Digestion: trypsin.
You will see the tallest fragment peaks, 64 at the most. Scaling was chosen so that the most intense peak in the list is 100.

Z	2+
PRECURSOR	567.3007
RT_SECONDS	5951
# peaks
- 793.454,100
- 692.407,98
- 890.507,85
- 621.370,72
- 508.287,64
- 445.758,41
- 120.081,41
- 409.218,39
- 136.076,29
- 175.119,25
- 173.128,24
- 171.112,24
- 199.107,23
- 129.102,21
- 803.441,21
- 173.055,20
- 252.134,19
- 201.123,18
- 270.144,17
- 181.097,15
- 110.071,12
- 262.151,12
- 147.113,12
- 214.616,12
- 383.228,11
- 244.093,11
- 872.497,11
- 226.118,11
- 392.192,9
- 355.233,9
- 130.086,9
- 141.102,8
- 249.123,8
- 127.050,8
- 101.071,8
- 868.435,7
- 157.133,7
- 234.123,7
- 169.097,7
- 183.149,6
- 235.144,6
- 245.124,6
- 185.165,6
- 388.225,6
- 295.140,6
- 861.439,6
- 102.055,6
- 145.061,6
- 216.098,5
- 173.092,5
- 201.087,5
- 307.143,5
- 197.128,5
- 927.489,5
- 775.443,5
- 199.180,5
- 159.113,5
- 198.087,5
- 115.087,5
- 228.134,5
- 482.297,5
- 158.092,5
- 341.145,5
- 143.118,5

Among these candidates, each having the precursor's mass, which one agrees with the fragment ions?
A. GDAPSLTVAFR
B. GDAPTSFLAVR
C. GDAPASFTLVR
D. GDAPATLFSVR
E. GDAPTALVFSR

E = GDAPTALVFSR. Compare the matched b and y ions: 7 for A, 8 for B, 7 for C, 9 for D and 12 for E.

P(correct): 99%
Peak identities:
* 120.081 = immonium F
* 141.102 = internal-AP-CO
* 145.061 = a2
* 158.092 = y1-NH3
* 169.097 = internal-AP
* 171.112 = internal-PT-CO
* 173.055 = b2
* 173.092 = internal-TA
* 175.119 = y1
* 181.097 = internal-PT-H2O
* 199.107 = internal-PT
* 216.098 = a3
* 244.093 = b3
* 245.124 = y2-NH3
* 252.134 = internal-APT-H2O
* 262.151 = y2
* 270.144 = internal-APT
* 341.145 = b4
* 383.228 = internal-PTAL
* 388.225 = y7-H2O 2+
* 392.192 = y3-NH3
* 409.218 = y3
* 445.758 = y8 2+
* 482.297 = internal-PTALV
* 508.287 = y4
* 621.370 = y5
* 692.407 = y6
* 775.443 = y7-H2O
* 793.454 = y7
* 872.497 = y8-H2O
* 890.507 = y8